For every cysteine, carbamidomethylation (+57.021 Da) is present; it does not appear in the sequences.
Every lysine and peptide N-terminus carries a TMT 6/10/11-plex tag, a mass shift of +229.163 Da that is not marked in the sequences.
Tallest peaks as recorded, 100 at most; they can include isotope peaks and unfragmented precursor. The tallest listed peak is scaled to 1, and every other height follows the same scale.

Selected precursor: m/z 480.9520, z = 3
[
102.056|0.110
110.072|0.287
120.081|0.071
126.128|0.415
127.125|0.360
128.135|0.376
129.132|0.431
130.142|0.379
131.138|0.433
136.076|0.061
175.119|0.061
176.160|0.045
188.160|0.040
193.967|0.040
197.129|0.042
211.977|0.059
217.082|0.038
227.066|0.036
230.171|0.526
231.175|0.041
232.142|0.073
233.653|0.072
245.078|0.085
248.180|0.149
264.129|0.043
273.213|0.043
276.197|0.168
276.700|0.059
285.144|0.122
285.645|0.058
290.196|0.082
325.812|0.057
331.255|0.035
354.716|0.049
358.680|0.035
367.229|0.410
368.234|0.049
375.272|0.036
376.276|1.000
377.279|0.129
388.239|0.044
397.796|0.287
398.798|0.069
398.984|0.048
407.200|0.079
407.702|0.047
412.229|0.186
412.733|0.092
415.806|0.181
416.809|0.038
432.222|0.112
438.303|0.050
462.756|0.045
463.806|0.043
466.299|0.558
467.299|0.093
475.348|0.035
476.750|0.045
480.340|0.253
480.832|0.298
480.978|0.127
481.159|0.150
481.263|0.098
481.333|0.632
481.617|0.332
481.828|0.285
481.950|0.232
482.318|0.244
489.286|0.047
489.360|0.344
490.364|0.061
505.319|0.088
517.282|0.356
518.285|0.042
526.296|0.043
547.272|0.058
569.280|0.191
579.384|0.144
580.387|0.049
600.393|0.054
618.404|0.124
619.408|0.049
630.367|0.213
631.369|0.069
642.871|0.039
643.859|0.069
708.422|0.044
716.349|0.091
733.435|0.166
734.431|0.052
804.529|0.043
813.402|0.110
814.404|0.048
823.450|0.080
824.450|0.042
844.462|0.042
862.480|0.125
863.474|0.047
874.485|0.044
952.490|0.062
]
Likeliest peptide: HVIEDEIK (99%)
PTMs: only the fixed ones
Molecular formula: C59[13C]8H111N13[15N]2O19
Error: -3.3 ppm
Explained intensity: 54%
Bonds covered: 7 of 7
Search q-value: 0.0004
Measured neutral mass: 1439.834 Da
Assigned peaks:
- 376.28: y1
- 489.36: y2
- 618.40: y3
- 733.44: y4
- 862.48: y5
- 367.23: b1
- 466.30: b2
- 233.65: b2^2+
- 579.38: b3
- 290.20: b3^2+
- 708.42: b4
- 354.72: b4^2+
- 823.45: b5
- 412.23: b5^2+
- 952.49: b6
- 476.75: b6^2+
- 600.39: y3-18
- 844.46: y5-18
- 438.30: a2
- 217.08: internal ED-28
- 227.07: internal ED-18
- 245.08: internal ED
- 102.06: imm. E
- 110.07: imm. H
- 230.17: tag ion
- 126.13: tag reporter
- 127.13: tag reporter
- 128.14: tag reporter
- 129.13: tag reporter
- 130.14: tag reporter
- 131.14: tag reporter
- 231.18: tag ion isotope
- 368.23: b1 isotope
- 377.28: y1 isotope
- 412.73: b5^2+ isotope
- 467.30: b2 isotope
- 490.36: y2 isotope
- 580.39: b3 isotope
- 619.41: y3 isotope
- 824.45: b5 isotope

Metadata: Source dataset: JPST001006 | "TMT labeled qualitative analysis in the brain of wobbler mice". Sample origin: Mus musculus. Conditions of this sample: material: brain; tmt mix: wobbler and wild type; fraction: 5. Cleavage enzyme: trypsin. The data come from Q Exactive.